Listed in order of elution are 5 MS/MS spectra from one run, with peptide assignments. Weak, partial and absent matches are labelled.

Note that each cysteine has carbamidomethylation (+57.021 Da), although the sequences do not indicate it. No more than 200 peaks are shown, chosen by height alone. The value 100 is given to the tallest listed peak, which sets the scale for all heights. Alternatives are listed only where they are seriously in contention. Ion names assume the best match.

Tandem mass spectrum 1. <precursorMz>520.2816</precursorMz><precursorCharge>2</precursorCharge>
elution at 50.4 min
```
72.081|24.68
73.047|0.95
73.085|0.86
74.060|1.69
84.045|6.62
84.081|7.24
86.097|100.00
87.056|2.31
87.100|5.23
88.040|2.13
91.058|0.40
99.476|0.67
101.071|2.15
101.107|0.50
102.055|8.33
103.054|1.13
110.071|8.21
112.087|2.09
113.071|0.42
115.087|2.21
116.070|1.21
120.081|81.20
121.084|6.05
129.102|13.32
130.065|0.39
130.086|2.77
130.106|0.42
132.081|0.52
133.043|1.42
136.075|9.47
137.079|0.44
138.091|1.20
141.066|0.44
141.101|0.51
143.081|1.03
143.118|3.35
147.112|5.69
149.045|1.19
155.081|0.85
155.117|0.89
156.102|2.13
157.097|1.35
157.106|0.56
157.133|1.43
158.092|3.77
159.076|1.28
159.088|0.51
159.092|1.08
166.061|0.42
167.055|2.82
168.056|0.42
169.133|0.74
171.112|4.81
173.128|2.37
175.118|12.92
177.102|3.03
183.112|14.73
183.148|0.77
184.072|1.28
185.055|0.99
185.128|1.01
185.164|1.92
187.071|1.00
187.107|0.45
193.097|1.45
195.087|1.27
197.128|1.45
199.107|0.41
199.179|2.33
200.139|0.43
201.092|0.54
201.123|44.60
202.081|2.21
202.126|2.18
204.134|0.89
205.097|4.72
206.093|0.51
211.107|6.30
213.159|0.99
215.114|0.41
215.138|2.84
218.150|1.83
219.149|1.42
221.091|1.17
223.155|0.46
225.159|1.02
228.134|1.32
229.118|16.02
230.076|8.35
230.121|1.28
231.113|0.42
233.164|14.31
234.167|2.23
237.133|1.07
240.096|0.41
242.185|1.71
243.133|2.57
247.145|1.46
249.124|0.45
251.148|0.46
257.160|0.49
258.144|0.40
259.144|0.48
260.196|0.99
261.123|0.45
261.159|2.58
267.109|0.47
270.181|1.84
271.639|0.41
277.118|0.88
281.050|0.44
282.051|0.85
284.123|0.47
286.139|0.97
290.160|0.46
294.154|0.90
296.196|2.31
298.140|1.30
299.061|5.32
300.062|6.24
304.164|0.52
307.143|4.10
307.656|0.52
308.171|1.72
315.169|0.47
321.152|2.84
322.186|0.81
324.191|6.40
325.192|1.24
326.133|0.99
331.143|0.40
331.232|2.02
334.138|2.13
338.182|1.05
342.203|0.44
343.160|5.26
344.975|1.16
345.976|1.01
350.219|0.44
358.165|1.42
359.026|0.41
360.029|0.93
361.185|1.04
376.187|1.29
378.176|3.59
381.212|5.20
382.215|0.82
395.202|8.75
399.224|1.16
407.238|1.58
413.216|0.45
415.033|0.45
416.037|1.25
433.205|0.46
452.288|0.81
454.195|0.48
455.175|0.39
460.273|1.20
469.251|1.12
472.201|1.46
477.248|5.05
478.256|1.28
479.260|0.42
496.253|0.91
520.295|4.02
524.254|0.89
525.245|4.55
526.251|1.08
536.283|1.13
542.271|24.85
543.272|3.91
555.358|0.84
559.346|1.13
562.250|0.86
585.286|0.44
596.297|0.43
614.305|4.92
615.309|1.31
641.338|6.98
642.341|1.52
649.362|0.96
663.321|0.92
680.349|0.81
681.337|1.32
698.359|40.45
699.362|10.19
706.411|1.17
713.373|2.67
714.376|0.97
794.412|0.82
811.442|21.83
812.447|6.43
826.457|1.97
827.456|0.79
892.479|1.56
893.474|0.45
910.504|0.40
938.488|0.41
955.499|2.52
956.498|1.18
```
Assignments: y1+ +R = 175.118, y2+ +Y = 338.182, y3+ +G = 395.202, y4+ +F = 542.271, y4++ = 271.639, y5+ +V = 641.338, y6+ +G = 698.359, y7+ +I = 811.442, y8+ +V = 910.504, b2+ +EV = 229.118, b3+ +I = 342.203, b4+ +G = 399.224, y1-H2O+ = 157.106, y1-NH3+ = 158.092, y2-NH3+ = 321.152, y3-NH3+ = 378.176, y4-NH3+ = 525.245, y6-NH3+ = 681.337, y7-NH3+ = 794.412, b2-H2O+ = 211.107, b3-H2O+ = 324.191, b4-H2O+ = 381.212, a1+ = 102.055, a2+ = 201.123, internal-GV-CO = 129.102, internal-IG-CO = 143.118, internal-GV = 157.097, internal-IG = 171.112, internal-FG-CO = 177.102, internal-VI-CO = 185.164, internal-GY-CO = 193.097, internal-FG = 205.097, internal-VI = 213.159, internal-VF-CO = 219.149, internal-GY = 221.091, internal-VF = 247.145, internal-VIG = 270.181, internal-GVF = 304.164, internal-GVFG = 361.185, immonium V = 72.081, immonium E-H2O = 84.045, immonium L/I = 86.097, immonium R-NH3 = 112.087, immonium F = 120.081, immonium Y = 136.075, immonium V 13C = 73.085, immonium L/I 13C = 87.100, immonium F 13C = 121.084, internal-GV-CO 13C = 130.106, immonium Y 13C = 137.079, a2+ 13C = 202.126, b2+ 13C = 230.121, b3-H2O+ 13C = 325.192, b4-H2O+ 13C = 382.215, y4-NH3+ 13C = 526.251, y4+ 13C = 543.272, y5+ 13C = 642.341, y6+ 13C = 699.362, y7+ 13C = 812.447
Sequence: EVIGVFGYR 99%
Modifications: none
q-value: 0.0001
From protein: ADP,ATP carrier protein (PTTT1_LOCUS27470, A0A8J9S6X2)
Precursor neutral mass: 1038.549 Da
Order not fixed by the main ion series: none

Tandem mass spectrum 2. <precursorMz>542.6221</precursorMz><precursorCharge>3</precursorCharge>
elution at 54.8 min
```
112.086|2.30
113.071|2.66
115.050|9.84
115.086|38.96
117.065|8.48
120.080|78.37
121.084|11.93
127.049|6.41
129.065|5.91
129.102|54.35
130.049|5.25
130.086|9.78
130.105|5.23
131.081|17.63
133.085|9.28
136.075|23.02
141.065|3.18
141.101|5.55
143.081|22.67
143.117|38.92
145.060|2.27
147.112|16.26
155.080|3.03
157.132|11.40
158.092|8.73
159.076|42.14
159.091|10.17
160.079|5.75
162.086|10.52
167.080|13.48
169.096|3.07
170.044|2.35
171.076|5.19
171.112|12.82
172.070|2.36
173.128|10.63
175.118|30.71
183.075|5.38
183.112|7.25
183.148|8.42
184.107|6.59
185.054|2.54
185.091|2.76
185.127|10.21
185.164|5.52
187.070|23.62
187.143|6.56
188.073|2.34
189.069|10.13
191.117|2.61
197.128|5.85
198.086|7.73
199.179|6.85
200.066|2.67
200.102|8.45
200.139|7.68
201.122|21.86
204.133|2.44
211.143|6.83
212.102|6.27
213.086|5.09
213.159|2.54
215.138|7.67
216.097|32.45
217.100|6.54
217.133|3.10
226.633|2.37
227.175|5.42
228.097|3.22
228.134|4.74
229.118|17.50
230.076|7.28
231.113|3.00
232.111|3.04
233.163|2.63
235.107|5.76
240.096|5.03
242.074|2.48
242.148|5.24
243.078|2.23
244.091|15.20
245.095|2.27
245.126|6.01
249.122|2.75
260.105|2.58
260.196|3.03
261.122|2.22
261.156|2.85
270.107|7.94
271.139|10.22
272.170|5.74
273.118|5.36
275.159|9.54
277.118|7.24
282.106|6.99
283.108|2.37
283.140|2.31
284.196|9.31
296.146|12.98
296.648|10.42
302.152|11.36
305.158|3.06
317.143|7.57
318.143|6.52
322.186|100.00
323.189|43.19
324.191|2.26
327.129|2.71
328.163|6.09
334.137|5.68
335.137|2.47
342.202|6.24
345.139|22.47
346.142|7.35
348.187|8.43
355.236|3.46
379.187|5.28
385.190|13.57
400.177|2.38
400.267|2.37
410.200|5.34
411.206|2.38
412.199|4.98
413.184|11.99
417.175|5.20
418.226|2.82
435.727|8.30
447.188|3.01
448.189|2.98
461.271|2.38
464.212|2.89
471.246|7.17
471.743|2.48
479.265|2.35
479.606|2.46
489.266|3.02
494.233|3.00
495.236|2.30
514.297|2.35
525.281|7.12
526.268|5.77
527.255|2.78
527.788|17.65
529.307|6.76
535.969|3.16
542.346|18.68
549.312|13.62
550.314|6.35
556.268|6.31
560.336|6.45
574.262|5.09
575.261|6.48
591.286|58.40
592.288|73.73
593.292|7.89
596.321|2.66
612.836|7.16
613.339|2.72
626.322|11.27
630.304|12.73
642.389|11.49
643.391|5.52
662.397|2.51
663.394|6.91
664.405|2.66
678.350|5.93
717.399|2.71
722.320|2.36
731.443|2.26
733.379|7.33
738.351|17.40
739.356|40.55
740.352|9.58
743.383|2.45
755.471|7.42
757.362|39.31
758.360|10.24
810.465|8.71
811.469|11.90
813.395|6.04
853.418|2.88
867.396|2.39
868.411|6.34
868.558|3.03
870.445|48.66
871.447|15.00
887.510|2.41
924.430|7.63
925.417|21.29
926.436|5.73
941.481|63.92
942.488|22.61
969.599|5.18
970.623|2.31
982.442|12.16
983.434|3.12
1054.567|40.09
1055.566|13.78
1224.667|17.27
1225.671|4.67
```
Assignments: y4+ = 527.255, y5+ +V = 626.322, y6+ +M = 757.362, y6++ = 379.187, y7+ +L = 870.445, y7++ = 435.727, y8+ +A = 941.481, y8++ = 471.246, y9+ +L = 1054.567, y9++ = 527.788, y11+ +GI = 1224.667, y11++ = 612.836, y12++ +M = 678.350, b2+ +AA = 143.081, b3+ +Q = 271.139, y6-H2O+ = 739.356, y13-H2O++ = 733.379, a2+ = 115.086, internal-GILA = 355.236, y8++ 13C = 471.743, y11++ 13C = 613.339, y6+ 13C = 758.360, y7+ 13C = 871.447, y8+ 13C = 942.488, y9+ 13C = 1055.566, y11+ 13C = 1225.671
Sequence: AAQMGILALMVHEEL 90%
Modifications: none
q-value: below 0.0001
From protein: Fucoxanthin-chlorophyll a/c light-harvesting protein (ptfcp121, P93498)
Precursor neutral mass: 1624.844 Da
Order not fixed by the main ion series: G5-I6, H12-L15

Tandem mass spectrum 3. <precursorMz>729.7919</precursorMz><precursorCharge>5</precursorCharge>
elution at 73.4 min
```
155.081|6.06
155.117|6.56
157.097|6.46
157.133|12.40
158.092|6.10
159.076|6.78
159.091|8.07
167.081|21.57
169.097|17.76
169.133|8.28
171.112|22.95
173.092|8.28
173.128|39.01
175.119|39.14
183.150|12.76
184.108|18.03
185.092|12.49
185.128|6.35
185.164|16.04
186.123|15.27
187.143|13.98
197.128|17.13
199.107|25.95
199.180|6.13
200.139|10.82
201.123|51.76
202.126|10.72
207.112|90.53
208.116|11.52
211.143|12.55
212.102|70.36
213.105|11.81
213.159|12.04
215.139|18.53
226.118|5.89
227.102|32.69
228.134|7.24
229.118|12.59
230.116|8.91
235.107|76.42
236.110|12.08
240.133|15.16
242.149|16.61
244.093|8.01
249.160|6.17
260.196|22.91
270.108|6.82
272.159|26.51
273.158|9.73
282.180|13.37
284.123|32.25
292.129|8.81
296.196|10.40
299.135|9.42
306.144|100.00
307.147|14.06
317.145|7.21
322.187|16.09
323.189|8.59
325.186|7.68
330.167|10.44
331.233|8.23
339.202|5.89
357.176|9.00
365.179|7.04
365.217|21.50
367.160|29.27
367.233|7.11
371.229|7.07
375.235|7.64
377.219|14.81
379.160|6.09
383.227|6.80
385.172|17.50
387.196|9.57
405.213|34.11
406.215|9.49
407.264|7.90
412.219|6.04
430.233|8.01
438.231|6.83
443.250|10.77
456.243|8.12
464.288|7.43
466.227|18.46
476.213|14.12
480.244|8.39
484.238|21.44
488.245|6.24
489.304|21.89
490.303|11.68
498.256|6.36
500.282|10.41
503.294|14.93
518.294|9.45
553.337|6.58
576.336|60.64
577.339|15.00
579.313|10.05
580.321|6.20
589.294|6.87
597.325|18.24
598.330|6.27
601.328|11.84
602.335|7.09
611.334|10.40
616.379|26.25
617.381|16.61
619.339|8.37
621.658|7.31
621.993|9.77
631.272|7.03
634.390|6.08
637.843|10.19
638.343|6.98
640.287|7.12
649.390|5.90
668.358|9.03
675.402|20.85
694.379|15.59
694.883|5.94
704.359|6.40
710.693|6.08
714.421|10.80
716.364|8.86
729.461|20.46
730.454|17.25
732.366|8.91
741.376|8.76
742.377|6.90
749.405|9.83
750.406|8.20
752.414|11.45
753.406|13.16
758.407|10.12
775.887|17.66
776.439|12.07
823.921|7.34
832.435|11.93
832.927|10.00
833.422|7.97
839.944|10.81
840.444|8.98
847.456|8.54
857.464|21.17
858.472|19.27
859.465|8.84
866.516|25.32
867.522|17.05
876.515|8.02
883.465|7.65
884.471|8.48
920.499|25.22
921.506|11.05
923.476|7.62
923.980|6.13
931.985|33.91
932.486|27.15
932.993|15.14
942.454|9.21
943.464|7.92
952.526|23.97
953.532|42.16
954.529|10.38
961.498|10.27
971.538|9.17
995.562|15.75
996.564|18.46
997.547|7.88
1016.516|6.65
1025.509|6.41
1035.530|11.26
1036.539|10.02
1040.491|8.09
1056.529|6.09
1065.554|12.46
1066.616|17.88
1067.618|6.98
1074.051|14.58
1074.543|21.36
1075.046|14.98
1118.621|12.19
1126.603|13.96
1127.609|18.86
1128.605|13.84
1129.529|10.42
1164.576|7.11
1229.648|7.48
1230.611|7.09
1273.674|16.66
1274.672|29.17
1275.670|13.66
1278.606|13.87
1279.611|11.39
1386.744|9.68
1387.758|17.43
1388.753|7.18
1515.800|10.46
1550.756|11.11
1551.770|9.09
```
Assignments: y2+ +LK = 260.196, y3+ +A = 331.233, y5+ +GT = 489.304, y6+ +S = 576.336, y7+ +V = 675.402, y8+ +T = 776.439, y10+ +GS = 920.499, y11+ +D = 1035.530, y12+ +E = 1164.576, y13+ +N = 1278.606, y15++ +GK = 732.366, y16+ +S = 1550.756, y16++ = 775.887, y17++ +I = 832.435, y19+++ +TV = 621.993, y21++ +EG = 1025.509, y22++ +P = 1074.051, y22+++ = 716.364, b2+ +SF = 235.107, b3+ +A = 306.144, b4+ +V = 405.213, b5+ +L = 518.294, b6+ +T = 619.339, b8+ +LD = 847.456, y17-NH3++ = 823.921, y19-H2O++ = 923.476, y21-H2O++ = 1016.516, b4-H2O+ = 387.196, b5-H2O+ = 500.282, b6-H2O+ = 601.328, b7-H2O+ = 714.421, b10-H2O+ = 997.547, a2+ = 207.112, a4+ = 377.219, a5+ = 490.303, internal-TVA = 272.159, internal-PAL = 282.180, internal-DPA = 284.123, internal-SGTA = 317.145, internal-TLD = 330.167, internal-VAVP = 367.233, internal-TVAV = 371.229, internal-PALT = 383.227, internal-PEGT = 385.172, internal-LTLD = 443.250, internal-PEGTV = 484.238, internal-PALTVA = 553.337, internal-PEGTVI = 597.325, a2+ 13C = 208.116, b2+ 13C = 236.110, b3+ 13C = 307.147, b4+ 13C = 406.215, y6+ 13C = 577.339, internal-PEGTVI 13C = 598.330, b6-H2O+ 13C = 602.335, y10+ 13C = 921.506, y19-H2O++ 13C = 923.980, y11+ 13C = 1036.539, y22++ 13C = 1074.543, y22++ 13C2 = 1075.046, y13+ 13C = 1279.611, y16+ 13C = 1551.770
Sequence: SFAVLTLDPALTVAVPEGTVISGKNEDGSTVSGTALK 90%
Modifications: none
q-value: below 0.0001
From protein: Uncharacterized protein (PTTT1_LOCUS39312, A0A8J9TIT4)
Precursor neutral mass: 3643.923 Da
Order not fixed by the main ion series: S1-F2, L7-D8, P9-V15, E17-G18, T19-V20, G23-K24, G28-S29, G33-T34, L36-K37

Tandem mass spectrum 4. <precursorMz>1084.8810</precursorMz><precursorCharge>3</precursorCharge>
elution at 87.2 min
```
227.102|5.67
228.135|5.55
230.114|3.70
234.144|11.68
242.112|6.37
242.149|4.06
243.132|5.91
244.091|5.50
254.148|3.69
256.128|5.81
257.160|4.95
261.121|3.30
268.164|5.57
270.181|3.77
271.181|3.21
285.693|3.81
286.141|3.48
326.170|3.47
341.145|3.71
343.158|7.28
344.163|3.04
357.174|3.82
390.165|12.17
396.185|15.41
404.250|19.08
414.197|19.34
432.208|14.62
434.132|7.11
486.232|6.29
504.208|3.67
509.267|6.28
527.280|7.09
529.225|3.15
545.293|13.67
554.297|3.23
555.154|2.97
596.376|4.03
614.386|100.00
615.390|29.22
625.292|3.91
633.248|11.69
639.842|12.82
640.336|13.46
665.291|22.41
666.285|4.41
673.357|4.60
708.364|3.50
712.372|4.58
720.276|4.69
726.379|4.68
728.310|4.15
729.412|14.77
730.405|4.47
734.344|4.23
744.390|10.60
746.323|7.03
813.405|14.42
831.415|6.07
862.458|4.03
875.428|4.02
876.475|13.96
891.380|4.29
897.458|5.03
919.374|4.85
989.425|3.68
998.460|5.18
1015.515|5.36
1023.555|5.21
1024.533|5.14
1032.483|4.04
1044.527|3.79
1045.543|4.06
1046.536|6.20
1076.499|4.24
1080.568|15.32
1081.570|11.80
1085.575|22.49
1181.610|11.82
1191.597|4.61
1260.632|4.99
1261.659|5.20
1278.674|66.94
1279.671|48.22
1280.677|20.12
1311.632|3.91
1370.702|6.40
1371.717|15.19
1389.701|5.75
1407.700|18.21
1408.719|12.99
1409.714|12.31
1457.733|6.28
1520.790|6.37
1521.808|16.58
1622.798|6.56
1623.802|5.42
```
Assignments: y2+ +SK = 234.144, y4+ +GL = 404.250, y6+ +PL = 614.386, y7+ +D = 729.412, y8+ +F = 876.475, y9+ +F = 1023.555, y10+ +G = 1080.568, y11+ +T = 1181.610, y12+ +P = 1278.674, y12++ = 639.842, y13+ +E = 1407.700, y14+ +I = 1520.790, b5+ = 432.208, b6+ +L = 545.293, b7+ +Q = 673.357, b8+ +A = 744.390, b9+ +S = 831.415, y6-H2O+ = 596.376, y7-NH3+ = 712.372, y12-NH3+ = 1261.659, y13-H2O+ = 1389.701, b3-H2O+ = 242.112, b4-H2O+ = 343.158, b5-H2O+ = 414.197, b6-H2O+ = 527.280, b8-H2O+ = 726.379, b9-H2O+ = 813.405, internal-EP = 227.102, internal-LQ = 242.149, internal-EL = 243.132, internal-EN = 244.091, internal-ASP = 256.128, internal-PY = 261.121, internal-PLG = 268.164, internal-LGV = 270.181, internal-DPL = 326.170, internal-NEL = 357.174, internal-PYE = 390.165, internal-PYEN = 504.208, internal-PYENE = 633.248, internal-PTGFFD = 665.291, b4-H2O+ 13C = 344.163, y6+ 13C = 615.390, y10+ 13C = 1081.570, y12+ 13C = 1279.671, y12+ 13C2 = 1280.677
Sequence: SATTALQASPYENELGVIEPTGFFDPLGLSK 99%
Modifications: none
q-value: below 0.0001
From protein: Protein fucoxanthin chlorophyll a/c protein (PTTT1_LOCUS22645, A0A8J9S671)
Precursor neutral mass: 3251.621 Da
Order not fixed by the main ion series: S1-A5, P10-V17, P26-L27, G28-L29, S30-K31

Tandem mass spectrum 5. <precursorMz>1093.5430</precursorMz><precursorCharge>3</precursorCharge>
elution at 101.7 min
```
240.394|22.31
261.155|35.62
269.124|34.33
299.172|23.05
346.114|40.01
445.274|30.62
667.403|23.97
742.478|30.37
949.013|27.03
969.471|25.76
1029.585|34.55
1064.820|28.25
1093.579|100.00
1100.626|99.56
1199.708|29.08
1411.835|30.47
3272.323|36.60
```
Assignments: y2+ +NK = 261.155, y4+ +AL = 445.274, y7+ +LAL = 742.478, y10+ +ESA = 1029.585, y11+ +A = 1100.626, y12+ +V = 1199.708, b3+ +ANC = 346.114, internal-PGN = 269.124, internal-ALN = 299.172
Sequence: ANCFLAFEGDPGNWVTAQTVAESALALALNK 60%
Precursor neutral mass: 3277.607 Da

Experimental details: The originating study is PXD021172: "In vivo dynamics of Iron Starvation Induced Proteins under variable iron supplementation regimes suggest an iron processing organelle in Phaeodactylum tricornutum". In terms of species, the sample is from Phaeodactylum tricornutum. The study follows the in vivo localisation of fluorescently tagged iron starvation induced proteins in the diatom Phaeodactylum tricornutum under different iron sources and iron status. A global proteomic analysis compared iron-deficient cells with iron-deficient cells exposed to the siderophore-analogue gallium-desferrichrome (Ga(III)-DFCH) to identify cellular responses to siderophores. Conditions of this sample: material: cells. Digestion: trypsin. Measured on Q Exactive Plus.